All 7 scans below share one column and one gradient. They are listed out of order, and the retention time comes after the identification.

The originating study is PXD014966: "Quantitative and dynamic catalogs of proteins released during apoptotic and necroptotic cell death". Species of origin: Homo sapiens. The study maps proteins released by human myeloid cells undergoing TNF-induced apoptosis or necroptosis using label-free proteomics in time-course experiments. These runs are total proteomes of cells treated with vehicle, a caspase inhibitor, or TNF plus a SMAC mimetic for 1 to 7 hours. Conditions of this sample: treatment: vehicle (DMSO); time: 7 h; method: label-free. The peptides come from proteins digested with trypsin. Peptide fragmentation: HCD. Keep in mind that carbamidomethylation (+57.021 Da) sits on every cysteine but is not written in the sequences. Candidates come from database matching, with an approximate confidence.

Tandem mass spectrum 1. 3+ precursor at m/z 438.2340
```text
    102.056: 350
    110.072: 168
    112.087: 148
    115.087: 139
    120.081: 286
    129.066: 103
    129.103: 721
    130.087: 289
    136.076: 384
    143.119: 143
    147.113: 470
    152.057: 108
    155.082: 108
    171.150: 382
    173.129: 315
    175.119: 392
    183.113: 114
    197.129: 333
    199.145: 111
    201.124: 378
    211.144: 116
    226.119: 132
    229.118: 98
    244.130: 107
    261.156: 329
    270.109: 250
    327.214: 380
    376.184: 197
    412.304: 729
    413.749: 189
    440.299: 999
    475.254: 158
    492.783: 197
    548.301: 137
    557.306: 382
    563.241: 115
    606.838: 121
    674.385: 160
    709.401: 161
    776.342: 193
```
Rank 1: RLGLPGDEVDNK (0.99)
Fragment annotation:
- 147.113: y1
- 261.156: y2
- 376.184: y3
- 475.254: y4
- 776.342: y7
- 327.214: b3
- 440.299: b4
- 709.401: b7
- 129.103: y1-H2O
- 130.087: y1-NH3
- 244.130: y2-NH3
- 412.304: a4
- 270.109: int(PGD)
- 102.056: imm(E)
- 112.087: imm(R-NH3)
tR = 37.5 min

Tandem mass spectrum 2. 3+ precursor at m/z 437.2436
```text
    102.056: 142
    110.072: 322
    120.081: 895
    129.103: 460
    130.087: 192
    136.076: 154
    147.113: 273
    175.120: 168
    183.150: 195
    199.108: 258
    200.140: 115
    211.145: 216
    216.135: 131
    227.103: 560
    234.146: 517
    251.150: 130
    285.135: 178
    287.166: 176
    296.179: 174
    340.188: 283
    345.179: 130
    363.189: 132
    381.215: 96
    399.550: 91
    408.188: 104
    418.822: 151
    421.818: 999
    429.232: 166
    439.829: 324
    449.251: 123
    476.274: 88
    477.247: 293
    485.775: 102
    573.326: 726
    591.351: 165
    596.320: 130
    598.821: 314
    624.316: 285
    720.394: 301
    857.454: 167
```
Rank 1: IPEIHFPLESK (0.99)
Fragment annotation:
- 147.113: y1
- 234.146: y2
- 363.189: y3
- 476.274: y4
- 573.326: y5
- 287.166: y5 2+
- 720.394: y6
- 857.454: y7
- 429.232: y7 2+
- 485.775: y8 2+
- 598.821: y10 2+
- 399.550: y10 3+
- 211.145: b2
- 340.188: b3
- 129.103: y1-H2O
- 130.087: y1-NH3
- 216.135: y2-H2O
- 345.179: y3-H2O
- 183.150: a2
- 199.108: int(PE-CO)
- 227.103: int(PE)
- 251.150: int(IH)
- 285.135: int(HF)
- 477.247: int(PEIH)
- 624.316: int(PEIHF)
- 102.056: imm(E)
- 110.072: imm(H)
- 120.081: imm(F)
tR = 72.5 min

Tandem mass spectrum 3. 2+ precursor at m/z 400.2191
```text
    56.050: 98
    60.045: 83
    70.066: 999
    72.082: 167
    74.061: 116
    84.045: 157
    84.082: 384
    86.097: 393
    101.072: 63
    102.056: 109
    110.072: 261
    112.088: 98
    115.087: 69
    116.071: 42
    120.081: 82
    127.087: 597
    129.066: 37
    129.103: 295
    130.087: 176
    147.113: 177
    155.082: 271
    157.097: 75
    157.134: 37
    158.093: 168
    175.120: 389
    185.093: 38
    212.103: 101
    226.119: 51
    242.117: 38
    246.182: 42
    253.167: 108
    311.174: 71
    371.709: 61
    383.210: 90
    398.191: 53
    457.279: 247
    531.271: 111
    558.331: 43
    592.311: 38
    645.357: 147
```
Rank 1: GPSTPNVK (0.99)
Fragment annotation:
- 147.113: y1
- 246.182: y2
- 457.279: y4
- 558.331: y5
- 645.357: y6
- 371.709: y7 2+
- 155.082: b2
- 242.117: b3
- 129.103: y1-H2O
- 130.087: y1-NH3
- 127.087: a2
- 157.097: int(PS-CO)
- 185.093: int(PS)
- 212.103: int(PN)
- 311.174: int(PNV)
- 60.045: imm(S)
- 70.066: imm(P)
- 72.082: imm(V)
- 74.061: imm(T)
- 84.082: imm(K-NH3)
tR = 14.9 min

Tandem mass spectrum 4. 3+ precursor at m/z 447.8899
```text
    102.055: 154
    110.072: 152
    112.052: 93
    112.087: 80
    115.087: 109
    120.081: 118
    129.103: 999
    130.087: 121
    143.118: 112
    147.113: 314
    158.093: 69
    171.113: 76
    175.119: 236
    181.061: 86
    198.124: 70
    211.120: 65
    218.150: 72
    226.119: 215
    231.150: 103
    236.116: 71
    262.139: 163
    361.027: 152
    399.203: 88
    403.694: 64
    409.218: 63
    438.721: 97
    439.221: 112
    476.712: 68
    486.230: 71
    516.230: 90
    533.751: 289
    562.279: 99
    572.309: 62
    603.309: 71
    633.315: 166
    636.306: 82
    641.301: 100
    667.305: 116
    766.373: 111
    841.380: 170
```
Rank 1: KFPQAENQHDK (0.99)
Fragment annotation:
- 147.113: y1
- 262.139: y2
- 399.203: y3
- 641.301: y5
- 841.380: y7
- 533.751: y9 2+
- 129.103: y1-H2O
- 130.087: y1-NH3
- 476.712: y8-NH3 2+
- 102.055: imm(E)
- 110.072: imm(H)
- 120.081: imm(F)
tR = 11.4 min

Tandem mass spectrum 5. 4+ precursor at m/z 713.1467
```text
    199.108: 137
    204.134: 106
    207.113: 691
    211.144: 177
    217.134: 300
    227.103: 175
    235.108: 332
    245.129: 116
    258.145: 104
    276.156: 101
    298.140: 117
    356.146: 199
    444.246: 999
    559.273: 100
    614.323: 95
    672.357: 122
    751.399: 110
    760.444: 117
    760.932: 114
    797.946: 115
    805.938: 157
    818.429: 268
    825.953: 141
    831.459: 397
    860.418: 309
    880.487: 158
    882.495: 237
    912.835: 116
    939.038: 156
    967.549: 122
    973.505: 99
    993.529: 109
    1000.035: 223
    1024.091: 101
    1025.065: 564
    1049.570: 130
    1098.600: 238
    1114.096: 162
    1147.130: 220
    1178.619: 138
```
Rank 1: LPFPIIDDRNRELAILLGMLDPAEK (0.99)
Fragment annotation:
- 276.156: y2
- 444.246: y4
- 559.273: y5
- 672.357: y6
- 860.418: y8
- 973.505: y9
- 831.459: y22 3+
- 880.487: y23 3+
- 912.835: y24 3+
- 211.144: b2
- 825.953: b14 2+
- 882.495: b15 2+
- 939.038: b16 2+
- 1024.091: b18 2+
- 258.145: y2-H2O
- 217.134: int(PF-CO)
- 245.129: int(PF)
- 298.140: int(PAE)
tR = 98.3 min

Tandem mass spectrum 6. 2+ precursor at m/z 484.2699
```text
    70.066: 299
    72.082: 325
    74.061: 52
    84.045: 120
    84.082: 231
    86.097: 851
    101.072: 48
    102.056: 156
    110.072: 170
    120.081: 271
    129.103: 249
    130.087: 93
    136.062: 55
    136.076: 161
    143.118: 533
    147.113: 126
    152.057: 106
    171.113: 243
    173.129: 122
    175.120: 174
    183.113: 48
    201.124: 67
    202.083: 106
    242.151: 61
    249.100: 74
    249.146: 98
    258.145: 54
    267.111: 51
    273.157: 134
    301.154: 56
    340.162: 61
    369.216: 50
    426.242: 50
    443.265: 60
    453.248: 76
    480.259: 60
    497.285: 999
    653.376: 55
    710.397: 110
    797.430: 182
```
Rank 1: GLSGGVPGPAR (0.99)
Fragment annotation:
- 175.120: y1
- 497.285: y5
- 249.146: y5 2+
- 653.376: y7
- 710.397: y8
- 797.430: y9
- 171.113: b2
- 258.145: b3
- 480.259: y5-NH3
- 453.248: b6-H2O
- 143.118: a2
- 173.129: int(LS-CO)
- 183.113: int(LS-H2O)
- 201.124: int(LS)
- 202.083: int(SGG)
- 301.154: int(SGGV)
- 70.066: imm(P)
- 72.082: imm(V)
- 86.097: imm(L/I)
tR = 30.1 min

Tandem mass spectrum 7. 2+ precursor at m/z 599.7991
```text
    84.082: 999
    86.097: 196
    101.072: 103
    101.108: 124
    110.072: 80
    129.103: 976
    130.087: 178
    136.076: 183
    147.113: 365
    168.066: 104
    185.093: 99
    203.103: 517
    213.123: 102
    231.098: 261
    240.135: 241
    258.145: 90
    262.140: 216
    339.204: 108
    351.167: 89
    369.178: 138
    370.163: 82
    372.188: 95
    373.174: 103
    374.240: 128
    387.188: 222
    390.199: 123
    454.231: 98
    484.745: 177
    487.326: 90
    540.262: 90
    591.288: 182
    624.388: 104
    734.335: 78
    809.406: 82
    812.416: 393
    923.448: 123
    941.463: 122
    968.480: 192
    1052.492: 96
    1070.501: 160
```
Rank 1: KEEPDPLQDK (0.99)
Fragment annotation:
- 147.113: y1
- 262.140: y2
- 390.199: y3
- 812.416: y7
- 941.463: y8
- 1070.501: y9
- 258.145: b2
- 387.188: b3
- 809.406: b7
- 1052.492: b9
- 129.103: y1-H2O
- 130.087: y1-NH3
- 372.188: y3-H2O
- 373.174: y3-NH3
- 923.448: y8-H2O
- 240.135: b2-H2O
- 369.178: b3-H2O
- 370.163: b3-NH3
- 101.108: a1
- 591.288: precursor-NH3 2+
- 339.204: int(PLQ)
- 454.231: int(DPLQ)
- 84.082: imm(K-NH3)
- 86.097: imm(L/I)
- 101.072: imm(Q)
tR = 21.7 min